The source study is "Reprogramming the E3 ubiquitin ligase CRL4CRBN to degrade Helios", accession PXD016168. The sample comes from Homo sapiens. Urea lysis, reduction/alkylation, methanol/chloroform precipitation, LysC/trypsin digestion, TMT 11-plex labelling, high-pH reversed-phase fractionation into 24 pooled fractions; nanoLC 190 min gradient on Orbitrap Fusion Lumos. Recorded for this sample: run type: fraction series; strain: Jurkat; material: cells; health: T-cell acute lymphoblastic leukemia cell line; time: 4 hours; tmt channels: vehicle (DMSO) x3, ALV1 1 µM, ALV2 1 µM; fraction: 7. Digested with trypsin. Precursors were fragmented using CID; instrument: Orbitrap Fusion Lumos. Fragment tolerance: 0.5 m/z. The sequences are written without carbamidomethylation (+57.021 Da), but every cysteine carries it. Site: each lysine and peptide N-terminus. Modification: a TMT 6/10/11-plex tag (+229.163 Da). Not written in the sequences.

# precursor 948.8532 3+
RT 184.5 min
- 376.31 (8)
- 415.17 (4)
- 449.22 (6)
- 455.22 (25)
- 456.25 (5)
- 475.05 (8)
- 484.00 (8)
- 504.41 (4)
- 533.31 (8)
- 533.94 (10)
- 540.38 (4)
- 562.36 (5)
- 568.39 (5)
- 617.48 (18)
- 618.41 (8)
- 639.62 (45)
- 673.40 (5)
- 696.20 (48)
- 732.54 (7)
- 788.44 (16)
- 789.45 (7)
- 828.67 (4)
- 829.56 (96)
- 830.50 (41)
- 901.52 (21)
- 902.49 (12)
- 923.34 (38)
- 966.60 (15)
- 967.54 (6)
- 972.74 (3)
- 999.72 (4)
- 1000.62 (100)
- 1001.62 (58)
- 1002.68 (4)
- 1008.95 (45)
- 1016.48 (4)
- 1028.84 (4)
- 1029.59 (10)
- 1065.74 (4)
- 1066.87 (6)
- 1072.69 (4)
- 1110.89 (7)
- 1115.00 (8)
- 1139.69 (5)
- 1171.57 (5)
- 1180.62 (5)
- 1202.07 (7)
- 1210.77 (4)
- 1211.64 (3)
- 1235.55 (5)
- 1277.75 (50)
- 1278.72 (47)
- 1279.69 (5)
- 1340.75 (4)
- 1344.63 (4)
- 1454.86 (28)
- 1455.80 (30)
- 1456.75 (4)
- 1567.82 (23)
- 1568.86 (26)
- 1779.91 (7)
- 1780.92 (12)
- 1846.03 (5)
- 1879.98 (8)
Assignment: NVTEDLVPIEDIPDVHPDLQK
Chance of being right: 99%
Theoretical neutral mass: 2843.5322 Da
Mass error: +1.9 ppm
Precursor neutral mass: 2843.538 Da
Fragment ions:
b7: 1000.62
y5: 829.56
b7 13C: 1001.62
y9: 1277.75
y10++: 696.20
y9 13C: 1278.72
y9++: 639.62
b16++: 1008.95
y5 13C: 830.50
y14++: 923.34
b11 13C: 1455.80
b11: 1454.86
b12 13C: 1568.86
b12: 1567.82
b6: 901.52
y3: 617.48
b5: 788.44
y6: 966.60
b6 13C: 902.49
b18++: 1115.00
y3 13C: 618.41
y1: 376.31
y7++: 533.31
y6++: 484.00
b14: 1779.91
y4: 732.54
b5 13C: 789.45
y6 13C: 967.54
b4: 673.40
y8: 1180.62
b16-H2O++: 999.72
y7: 1065.74
b9: 1210.77
y2: 504.41